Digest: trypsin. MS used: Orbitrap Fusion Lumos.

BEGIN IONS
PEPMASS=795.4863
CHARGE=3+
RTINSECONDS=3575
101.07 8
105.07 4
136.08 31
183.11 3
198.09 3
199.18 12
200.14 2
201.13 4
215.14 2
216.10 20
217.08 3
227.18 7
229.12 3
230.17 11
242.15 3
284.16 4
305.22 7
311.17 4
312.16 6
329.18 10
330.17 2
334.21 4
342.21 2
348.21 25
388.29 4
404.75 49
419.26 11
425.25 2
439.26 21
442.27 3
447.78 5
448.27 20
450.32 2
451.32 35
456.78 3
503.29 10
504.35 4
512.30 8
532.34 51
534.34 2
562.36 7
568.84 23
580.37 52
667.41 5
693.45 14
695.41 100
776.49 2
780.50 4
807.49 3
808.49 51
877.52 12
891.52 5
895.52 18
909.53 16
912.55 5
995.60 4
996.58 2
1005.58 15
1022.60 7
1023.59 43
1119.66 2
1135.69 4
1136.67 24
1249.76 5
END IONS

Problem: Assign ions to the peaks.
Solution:
451.32 y1
580.37 y2
693.45 y3
909.53 y5
1022.60 y6
1135.69 y7
419.26 b1
532.34 b2
695.41 b3
808.49 b4
895.52 b5
1023.59 b6
1136.67 b7
1249.76 b8
562.36 y2-H2O
776.49 y4-H2O
891.52 y5-H2O
503.29 y6-NH3²⁺
877.52 b5-H2O
1005.58 b6-H2O
504.35 a2
667.41 a3
780.50 a4
995.60 a6
183.11 internal LS-H2O
198.09 internal SQ-H2O
199.18 internal LI-CO
201.13 internal LS
215.14 internal TL
216.10 internal SQ
217.08 internal DT
227.18 internal LI
229.12 internal LD
242.15 internal QL
311.17 internal LSQ-H2O
329.18 internal LSQ
342.21 internal ILD
101.07 immonium Q
136.08 immonium Y
305.22 cleaved tag

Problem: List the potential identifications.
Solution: (tmtpro)-NLYLSQLIILDTLEK(tmtpro)
Chance of being right: 99%
Competing matches: none found

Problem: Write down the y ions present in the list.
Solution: y1, y2, y3, y5, y6 and y7.

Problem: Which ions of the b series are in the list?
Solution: b1, b2, b3, b4, b5, b6, b7 and b8.

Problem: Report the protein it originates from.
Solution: Neurofibromin (Nf1, Q04690), residues 78 to 92.